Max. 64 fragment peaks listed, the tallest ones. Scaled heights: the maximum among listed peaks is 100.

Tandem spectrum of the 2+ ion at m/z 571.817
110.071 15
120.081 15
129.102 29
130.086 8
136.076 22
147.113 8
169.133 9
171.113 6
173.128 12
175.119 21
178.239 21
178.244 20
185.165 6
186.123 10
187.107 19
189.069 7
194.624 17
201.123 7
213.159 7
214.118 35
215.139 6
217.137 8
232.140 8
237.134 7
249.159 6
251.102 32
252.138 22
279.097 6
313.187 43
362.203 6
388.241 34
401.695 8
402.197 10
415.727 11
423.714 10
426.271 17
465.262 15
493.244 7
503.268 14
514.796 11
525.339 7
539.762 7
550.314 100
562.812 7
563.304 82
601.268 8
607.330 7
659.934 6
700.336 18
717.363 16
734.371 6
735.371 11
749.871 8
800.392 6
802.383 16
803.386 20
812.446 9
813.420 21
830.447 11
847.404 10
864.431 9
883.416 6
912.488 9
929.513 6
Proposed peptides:
1) (carb)-AVVIVDDRGR - very likely
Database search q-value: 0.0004 | Neutral mass: 1141.619 Da | Stretches of unproven order: none
Fragment assignments: y1 (175.119); y2 (232.140); y3 (388.241); y4 (503.268); y6 (717.363); y7 (830.447); y7 2+ (415.727); y8 (929.513); y8 2+ (465.262); y9 2+ (514.796); b2 (214.118); b3 (313.187); b4 (426.271); b5 (525.339); y5-NH3 (601.268); y6-NH3 (700.336); y7-NH3 (813.420); y8-NH3 (912.488); a2 (186.123); precursor-H2O 2+ (562.812); precursor-NH3 2+ (563.304); internal VI-CO (185.165); internal VI (213.159)

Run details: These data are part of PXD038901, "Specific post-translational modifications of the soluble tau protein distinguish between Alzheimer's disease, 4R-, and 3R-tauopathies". This sample is of Homo sapiens origin. Recorded for this sample: material: post mortem brain cortex. Proteins were proteolysed with trypsin. Peptides were fragmented with HCD and the spectra were recorded on Orbitrap Fusion Lumos.